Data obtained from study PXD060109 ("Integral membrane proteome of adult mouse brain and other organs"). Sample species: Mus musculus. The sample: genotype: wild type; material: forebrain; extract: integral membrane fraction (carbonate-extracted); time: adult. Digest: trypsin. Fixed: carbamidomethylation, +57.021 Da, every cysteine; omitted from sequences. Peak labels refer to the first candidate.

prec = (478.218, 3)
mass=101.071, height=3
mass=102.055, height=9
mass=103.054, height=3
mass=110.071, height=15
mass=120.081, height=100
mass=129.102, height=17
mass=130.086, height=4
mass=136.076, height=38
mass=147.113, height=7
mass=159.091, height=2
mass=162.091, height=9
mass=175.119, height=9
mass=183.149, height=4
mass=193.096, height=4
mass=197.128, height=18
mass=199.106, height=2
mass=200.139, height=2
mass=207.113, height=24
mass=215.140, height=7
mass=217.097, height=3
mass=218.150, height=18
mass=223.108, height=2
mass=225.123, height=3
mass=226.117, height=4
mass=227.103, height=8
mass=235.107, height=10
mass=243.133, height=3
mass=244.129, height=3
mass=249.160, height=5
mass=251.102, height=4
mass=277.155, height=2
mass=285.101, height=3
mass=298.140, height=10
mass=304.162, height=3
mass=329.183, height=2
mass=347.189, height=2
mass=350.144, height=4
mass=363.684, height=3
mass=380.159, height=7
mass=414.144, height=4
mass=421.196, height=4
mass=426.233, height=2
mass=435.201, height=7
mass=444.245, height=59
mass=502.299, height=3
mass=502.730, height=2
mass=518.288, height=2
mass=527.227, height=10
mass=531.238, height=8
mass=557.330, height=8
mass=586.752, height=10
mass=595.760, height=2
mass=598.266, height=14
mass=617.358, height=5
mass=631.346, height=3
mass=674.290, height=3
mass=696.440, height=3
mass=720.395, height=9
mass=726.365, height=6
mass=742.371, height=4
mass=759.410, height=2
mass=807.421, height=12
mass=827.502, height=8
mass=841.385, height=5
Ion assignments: {"102.055": "a1", "136.076": "imm(Y)", "175.119": "y1", "215.140": "a2", "225.123": "b2-H2O", "243.133": "b2", "304.162": "y2", "363.684": "y5++", "421.196": "y6++", "435.201": "y3", "502.730": "y7++", "531.238": "y8++", "586.752": "y9-H2O++", "595.760": "y9++", "598.266": "y4", "726.365": "y5", "841.385": "y6"}
Top candidate: ELEGYDKYMER, 0.99
PTMs: none
Molecular formula: C62H93N15O22S
Calculated monoisotopic mass: 1431.6340 Da
Bond coverage: 9 of 10
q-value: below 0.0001
Observed mass: 1431.632 Da
Apparently also in the isolation window: FSYIPEAK/2 at m/z 477.75, with y1 147.113, y2 218.150, b2 235.107, y3 347.189, y4 444.245, y5 557.330, y6 720.395, y7 807.421